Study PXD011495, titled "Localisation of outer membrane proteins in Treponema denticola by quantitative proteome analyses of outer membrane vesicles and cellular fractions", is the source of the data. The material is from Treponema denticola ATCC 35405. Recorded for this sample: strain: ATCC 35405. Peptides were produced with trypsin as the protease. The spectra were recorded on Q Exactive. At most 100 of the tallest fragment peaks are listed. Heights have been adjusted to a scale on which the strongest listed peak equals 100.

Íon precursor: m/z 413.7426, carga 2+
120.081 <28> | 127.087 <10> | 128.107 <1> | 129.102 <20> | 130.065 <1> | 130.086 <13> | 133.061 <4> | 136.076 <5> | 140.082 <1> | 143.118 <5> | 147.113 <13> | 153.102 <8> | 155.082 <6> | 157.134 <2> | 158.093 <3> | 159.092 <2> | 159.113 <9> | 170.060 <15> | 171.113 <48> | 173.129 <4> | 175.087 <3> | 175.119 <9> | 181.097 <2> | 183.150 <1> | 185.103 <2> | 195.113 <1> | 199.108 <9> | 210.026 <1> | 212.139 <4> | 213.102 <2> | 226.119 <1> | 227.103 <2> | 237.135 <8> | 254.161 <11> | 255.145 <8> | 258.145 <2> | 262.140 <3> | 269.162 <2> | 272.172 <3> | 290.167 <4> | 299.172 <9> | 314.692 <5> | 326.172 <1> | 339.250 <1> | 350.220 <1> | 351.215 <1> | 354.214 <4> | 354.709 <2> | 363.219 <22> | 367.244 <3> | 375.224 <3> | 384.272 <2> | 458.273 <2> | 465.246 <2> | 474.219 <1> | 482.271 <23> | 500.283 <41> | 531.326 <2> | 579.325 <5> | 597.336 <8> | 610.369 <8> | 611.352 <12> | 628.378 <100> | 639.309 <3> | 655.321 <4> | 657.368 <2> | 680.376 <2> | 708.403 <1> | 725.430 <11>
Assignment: TPPRIDK
Estimated probability: 99%
Mods: none
Elemental formula: C36H63N11O11
Error: -0.2 ppm
Backbone bonds with an ion: 6 of 6
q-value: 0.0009
Source protein: Protease complex-associated polypeptide (prcA, F7ITJ4)
Residues: 144-150
Organism: Treponema denticola
Specificity: one end was not made by the enzyme
Ions assigned: 129.102 y1-H2O, 130.086 y1-NH3, 147.113 y1, 171.113 a2, 181.097 b2-H2O, 195.113 int. PP, 199.108 b2, 254.161 int. PR, 262.140 y2, 314.692 y5++, 351.215 int. PPR, 354.214 y6-H2O++, 354.709 y6-NH3++, 363.219 y6++, 367.244 int. PRI, 375.224 y3, 482.271 int. PRID, 531.326 y4, 579.325 int. PPRID, 610.369 y5-H2O, 611.352 y5-NH3, 628.378 y5, 680.376 b6, 708.403 y6-NH3, 725.430 y6